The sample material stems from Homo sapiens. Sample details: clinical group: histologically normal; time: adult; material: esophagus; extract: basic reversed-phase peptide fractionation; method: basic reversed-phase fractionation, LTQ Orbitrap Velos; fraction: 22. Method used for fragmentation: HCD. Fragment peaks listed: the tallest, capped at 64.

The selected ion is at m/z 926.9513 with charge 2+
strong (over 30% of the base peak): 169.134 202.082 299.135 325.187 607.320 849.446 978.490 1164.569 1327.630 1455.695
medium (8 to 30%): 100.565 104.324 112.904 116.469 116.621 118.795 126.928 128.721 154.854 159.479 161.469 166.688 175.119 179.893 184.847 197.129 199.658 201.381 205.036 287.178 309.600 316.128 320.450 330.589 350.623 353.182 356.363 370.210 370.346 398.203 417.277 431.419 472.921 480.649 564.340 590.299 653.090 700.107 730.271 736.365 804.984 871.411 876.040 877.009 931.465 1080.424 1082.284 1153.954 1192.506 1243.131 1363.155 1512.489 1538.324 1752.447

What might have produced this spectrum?
SNPVQYWEIQ[Deamidated]PSTFR (confidence 0.99)

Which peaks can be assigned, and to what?
175.119: y1+, 607.320: y5+, 736.365: y6+, 849.446: y7+, 978.490: y8+, 1164.569: y9+, 1327.630: y10+, 1455.695: y11+, 202.082: b2+, 299.135: b3+, 398.203: b4+, 590.299: y5-NH3+, 370.210: a4+, 169.134: PV-CO internal, 197.129: PV internal, 316.128: WE internal, 325.187: PVQ internal

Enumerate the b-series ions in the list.
b2, b3 and b4.

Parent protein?
Decorin (DCN, P07585), residues 331 to 345.

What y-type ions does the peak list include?
y1, y5, y6, y7, y8, y9, y10 and y11.